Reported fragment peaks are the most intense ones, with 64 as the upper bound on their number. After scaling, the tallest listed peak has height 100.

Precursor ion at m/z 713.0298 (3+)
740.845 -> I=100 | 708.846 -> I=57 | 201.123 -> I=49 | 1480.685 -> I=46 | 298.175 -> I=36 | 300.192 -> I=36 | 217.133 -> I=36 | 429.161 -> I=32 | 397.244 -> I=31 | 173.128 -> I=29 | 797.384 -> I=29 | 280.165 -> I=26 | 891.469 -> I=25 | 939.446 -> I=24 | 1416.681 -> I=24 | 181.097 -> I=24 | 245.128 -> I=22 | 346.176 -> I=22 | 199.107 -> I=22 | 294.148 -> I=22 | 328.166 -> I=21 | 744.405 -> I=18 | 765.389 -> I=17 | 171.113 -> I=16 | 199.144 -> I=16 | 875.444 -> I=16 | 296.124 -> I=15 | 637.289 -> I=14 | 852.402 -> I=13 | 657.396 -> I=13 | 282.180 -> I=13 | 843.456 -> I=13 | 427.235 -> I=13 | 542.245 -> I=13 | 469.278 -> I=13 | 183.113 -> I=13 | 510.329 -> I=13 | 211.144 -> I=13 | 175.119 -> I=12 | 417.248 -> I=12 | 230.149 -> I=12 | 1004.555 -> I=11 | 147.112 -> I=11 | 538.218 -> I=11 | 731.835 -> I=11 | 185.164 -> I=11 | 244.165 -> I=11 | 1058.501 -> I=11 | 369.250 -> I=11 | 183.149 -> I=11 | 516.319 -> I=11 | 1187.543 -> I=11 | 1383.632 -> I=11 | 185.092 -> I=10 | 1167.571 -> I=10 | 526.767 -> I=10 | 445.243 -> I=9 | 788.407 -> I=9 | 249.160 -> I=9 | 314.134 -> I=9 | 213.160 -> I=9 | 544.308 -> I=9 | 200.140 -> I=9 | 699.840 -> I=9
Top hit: FPTVVLPSEDLSSKVDEM[Oxidation]K
How sure: 99%
PTMs: oxidation on M18; Chemical formula: C94H153N21O33S; Intensity explained: 66%; Cleavages seen: 13 of 18; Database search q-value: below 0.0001; Protein: Ribosomal protein (PANT1444_LOCUS17041, A0A7S0F5E8); Residues: 146-164; Taxon: Phaeocystis antarctica; Precursor neutral mass: 2136.068 Da
Labelled peaks: 740.845 (y13²⁺); 708.846 (y13-CH4SO²⁺); 1480.685 (y13); 298.175 (int. PTV); 300.192 (int. TVV); 217.133 (a2); 429.161 (int. PSED); 397.244 (int. PTVV); 797.384 (y14²⁺); 280.165 (int. PTV-H2O); 939.446 (y8); 1416.681 (y13-CH4SO); 245.128 (b2); 346.176 (b3); 294.148 (y2); 328.166 (b3-H2O); 765.389 (y6); 875.444 (y8-CH4SO); 296.124 (int. PSE-H2O); 637.289 (y5); 657.396 (b6); 282.180 (int. TVV-H2O); 427.235 (b4-H2O); 542.245 (int. PSEDL); 510.329 (int. PTVVL); 417.248 (a4); 230.149 (y2-CH4SO); 147.112 (y1); 538.218 (y4); 731.835 (y13-H2O²⁺); 516.319 (a5); 1383.632 (y12); 526.767 (y9²⁺); 445.243 (b4); 314.134 (int. PSE); 544.308 (b5)

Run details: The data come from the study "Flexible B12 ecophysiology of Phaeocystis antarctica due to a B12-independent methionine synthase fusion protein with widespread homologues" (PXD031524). Species sampled: Phaeocystis antarctica. The protease here was trypsin. These spectra were measured on Q Exactive.